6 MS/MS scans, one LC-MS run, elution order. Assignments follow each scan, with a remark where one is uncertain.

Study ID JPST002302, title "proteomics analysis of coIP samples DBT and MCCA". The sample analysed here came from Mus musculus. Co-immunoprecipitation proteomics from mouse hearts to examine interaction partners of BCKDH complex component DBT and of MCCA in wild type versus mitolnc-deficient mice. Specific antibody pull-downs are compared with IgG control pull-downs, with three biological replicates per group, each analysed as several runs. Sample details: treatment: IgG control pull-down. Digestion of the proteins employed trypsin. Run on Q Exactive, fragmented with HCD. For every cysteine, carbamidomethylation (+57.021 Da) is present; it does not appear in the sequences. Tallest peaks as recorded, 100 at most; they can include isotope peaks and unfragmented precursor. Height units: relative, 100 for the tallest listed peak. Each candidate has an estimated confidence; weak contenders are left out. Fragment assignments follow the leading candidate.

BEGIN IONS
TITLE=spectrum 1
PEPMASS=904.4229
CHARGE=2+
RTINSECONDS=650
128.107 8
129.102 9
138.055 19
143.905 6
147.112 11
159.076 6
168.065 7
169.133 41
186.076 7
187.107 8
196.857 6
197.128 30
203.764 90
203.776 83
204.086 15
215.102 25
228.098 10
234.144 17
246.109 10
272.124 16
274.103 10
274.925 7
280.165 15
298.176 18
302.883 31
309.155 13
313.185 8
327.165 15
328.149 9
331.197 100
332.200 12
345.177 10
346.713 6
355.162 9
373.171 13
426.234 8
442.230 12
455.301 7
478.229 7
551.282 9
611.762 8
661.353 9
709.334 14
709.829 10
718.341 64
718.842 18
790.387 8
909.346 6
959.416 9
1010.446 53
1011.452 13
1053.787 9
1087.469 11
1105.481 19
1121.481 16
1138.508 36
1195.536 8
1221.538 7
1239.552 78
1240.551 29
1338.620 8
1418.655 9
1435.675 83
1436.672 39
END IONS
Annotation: {"147.112": "y1", "234.144": "y2", "331.197": "y3", "661.353": "y6", "790.387": "y7", "1010.446": "y9", "1138.508": "y10", "1239.552": "y11", "1338.620": "y12", "1435.675": "y13", "718.341": "y13(2+)", "215.102": "b2", "272.124": "b3", "373.171": "b4", "129.102": "y1-18", "313.185": "y3-18", "442.230": "y4-17", "1121.481": "y10-17", "1221.538": "y11-18", "611.762": "y11-17(2+)", "1418.655": "y13-17", "709.334": "y13-18(2+)", "355.162": "b4-18", "551.282": "b6-18", "187.107": "a2", "345.177": "a4", "159.076": "internal GT", "169.133": "internal PV-28", "197.128": "internal PV", "274.103": "internal DGT", "280.165": "internal TPV-18", "298.176": "internal TPV", "309.155": "internal TQP-18", "327.165": "internal TQP", "426.234": "internal PVTQ", "332.200": "y3+i", "709.829": "y13-18(2+)+i", "718.842": "y13(2+)+i", "1011.452": "y9+i", "1240.551": "y11+i", "1436.672": "y13+i"}
Matches:
#1 VDGTPVTQGM[Dioxidation]ETTQPSK | 90%
PTMs: dioxidation on M10 | Molecular formula: C73H122N20O31S | Mass error: +0.4 ppm | Explained intensity: 70% | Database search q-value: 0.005

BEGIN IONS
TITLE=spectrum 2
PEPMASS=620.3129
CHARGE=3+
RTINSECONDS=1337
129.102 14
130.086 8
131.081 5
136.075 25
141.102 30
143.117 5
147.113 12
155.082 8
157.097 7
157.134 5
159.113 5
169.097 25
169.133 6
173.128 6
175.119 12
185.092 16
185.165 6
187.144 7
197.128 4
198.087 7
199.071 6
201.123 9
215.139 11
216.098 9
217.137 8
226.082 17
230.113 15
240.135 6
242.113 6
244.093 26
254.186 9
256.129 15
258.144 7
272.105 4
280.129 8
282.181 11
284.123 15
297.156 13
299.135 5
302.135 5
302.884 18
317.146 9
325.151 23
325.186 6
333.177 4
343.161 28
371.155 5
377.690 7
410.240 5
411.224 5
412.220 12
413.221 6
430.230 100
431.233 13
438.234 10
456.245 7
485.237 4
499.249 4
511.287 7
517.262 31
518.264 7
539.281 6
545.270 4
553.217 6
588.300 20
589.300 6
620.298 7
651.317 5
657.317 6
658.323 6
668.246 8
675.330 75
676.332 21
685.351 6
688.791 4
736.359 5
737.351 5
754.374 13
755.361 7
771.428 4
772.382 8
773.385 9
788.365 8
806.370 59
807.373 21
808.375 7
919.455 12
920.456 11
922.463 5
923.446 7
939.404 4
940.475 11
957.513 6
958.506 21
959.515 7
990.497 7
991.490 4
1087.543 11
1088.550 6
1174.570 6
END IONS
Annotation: none
Matches: no confident match

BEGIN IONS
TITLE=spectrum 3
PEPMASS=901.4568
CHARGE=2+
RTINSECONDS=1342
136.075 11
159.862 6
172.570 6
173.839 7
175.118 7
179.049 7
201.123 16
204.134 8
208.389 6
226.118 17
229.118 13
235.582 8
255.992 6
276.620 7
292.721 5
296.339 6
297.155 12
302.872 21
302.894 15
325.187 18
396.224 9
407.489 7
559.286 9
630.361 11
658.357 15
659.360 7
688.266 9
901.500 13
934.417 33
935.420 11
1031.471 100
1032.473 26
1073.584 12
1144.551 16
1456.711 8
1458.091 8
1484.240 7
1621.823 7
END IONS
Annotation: {"934.417": "y8", "1031.471": "y9", "1144.551": "y10", "297.155": "b3", "396.224": "b4", "559.286": "b5", "658.357": "b6", "630.361": "a6", "226.118": "internal PQ", "325.187": "internal PQV", "136.075": "imm Y", "659.360": "b6+i", "935.420": "y8+i", "1032.473": "y9+i"}
Matches:
#1 APQVYVLPP[Oxidation]PAEEM[Oxidation]TK | 20%
#2 APQVYVLPPP[Oxidation]AEEM[Oxidation]TK | 20%

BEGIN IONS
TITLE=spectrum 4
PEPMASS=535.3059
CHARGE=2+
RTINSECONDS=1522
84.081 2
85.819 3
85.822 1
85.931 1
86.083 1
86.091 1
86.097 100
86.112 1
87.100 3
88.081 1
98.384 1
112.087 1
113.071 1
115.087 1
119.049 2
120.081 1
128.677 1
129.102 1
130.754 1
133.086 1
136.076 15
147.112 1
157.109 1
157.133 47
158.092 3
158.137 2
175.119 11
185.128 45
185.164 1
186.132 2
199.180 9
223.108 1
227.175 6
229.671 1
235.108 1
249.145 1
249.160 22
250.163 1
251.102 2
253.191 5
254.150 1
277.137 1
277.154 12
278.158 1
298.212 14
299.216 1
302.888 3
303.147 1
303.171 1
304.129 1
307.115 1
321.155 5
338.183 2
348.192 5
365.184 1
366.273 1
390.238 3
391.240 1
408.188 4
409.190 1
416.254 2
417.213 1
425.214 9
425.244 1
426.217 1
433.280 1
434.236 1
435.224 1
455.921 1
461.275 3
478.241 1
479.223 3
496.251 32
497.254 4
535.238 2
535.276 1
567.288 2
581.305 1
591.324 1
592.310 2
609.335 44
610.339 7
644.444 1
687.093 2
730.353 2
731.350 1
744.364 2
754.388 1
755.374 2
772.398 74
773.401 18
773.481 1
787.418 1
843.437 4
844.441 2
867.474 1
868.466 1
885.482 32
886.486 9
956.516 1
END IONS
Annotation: {"175.119": "y1", "338.183": "y2", "425.214": "y3", "496.251": "y4", "609.335": "y5", "772.398": "y6", "885.482": "y7", "185.128": "b2", "298.212": "b3", "461.275": "b4", "157.109": "y1-18", "158.092": "y1-17", "321.155": "y2-17", "408.188": "y3-17", "478.241": "y4-18", "479.223": "y4-17", "591.324": "y5-18", "592.310": "y5-17", "754.388": "y6-18", "755.374": "y6-17", "867.474": "y7-18", "434.236": "y7-18(2+)", "157.133": "a2", "433.280": "a4", "199.180": "internal LI-28", "223.108": "internal SY-28", "227.175": "internal LI", "249.160": "internal IY-28", "251.102": "internal SY", "277.154": "internal IY", "348.192": "internal YLA", "390.238": "internal LIY", "435.224": "internal YLAS", "86.097": "imm L/I", "112.087": "imm R-17", "136.076": "imm Y", "87.100": "imm L/I+i", "158.137": "a2+i", "186.132": "b2+i", "250.163": "internal IY-28+i", "278.158": "internal IY+i", "299.216": "b3+i", "391.240": "internal LIY+i", "409.190": "y3-17+i", "426.217": "y3+i", "497.254": "y4+i", "610.339": "y5+i", "773.401": "y6+i", "886.486": "y7+i"}
Matches:
#1 ALIYLASYR | 75%

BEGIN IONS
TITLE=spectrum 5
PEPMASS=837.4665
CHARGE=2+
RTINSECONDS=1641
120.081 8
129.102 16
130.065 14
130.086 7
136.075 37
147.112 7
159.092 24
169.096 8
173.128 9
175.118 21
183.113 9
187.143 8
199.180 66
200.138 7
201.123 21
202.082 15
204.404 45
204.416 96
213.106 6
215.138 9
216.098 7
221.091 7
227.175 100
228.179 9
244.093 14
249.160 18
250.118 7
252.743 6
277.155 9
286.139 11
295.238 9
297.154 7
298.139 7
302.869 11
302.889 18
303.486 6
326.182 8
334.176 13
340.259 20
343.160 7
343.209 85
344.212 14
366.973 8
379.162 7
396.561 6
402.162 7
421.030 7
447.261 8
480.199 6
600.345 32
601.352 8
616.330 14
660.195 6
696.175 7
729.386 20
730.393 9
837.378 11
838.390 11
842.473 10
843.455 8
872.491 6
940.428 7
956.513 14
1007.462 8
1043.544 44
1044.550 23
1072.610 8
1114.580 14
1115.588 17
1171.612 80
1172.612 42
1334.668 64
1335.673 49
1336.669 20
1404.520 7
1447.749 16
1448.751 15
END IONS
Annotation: {"175.118": "y1", "343.209": "y3", "600.345": "y6", "729.386": "y7", "842.473": "y8", "956.513": "y9", "1043.544": "y10", "1114.580": "y11", "1171.612": "y12", "1334.668": "y13", "1447.749": "y14", "227.175": "b2", "340.259": "b3", "326.182": "y3-17", "199.180": "a2", "169.096": "internal PA", "202.082": "internal SN", "216.098": "internal GAS", "221.091": "internal YG", "249.160": "internal IY-28", "277.155": "internal IY", "334.176": "internal IYG", "379.162": "internal YGAS", "447.261": "internal LIYG", "136.075": "imm Y", "228.179": "b2+i", "344.212": "y3+i", "601.352": "y6+i", "730.393": "y7+i", "1044.550": "y10+i", "1115.588": "y11+i", "1172.612": "y12+i", "1335.673": "y13+i", "1336.669": "y13+2i", "1448.751": "y14+i"}
Matches:
#1 LLIYGASNLESGIPAR | 75%

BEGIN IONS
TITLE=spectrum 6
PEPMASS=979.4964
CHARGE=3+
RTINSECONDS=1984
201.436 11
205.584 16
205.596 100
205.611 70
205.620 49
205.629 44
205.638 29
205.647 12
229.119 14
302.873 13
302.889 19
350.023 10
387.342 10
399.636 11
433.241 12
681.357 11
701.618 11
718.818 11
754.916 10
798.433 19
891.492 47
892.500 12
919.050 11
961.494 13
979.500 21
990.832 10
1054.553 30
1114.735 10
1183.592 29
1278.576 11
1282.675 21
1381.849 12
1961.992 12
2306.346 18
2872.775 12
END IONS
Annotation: {"433.241": "y5", "681.357": "y7", "891.492": "y9", "1054.553": "y10", "1183.592": "y11", "1282.675": "y12", "798.433": "b8", "961.494": "b9", "205.620": "b4-18(2+)", "892.500": "y9+i"}
Matches:
#1 VKAEDVGVYYCQQLVEYPLTFGAGTK at M+1 | 90%
PTMs: only the fixed ones | Molecular formula: C134H203N31O41S | Explained intensity: 32% | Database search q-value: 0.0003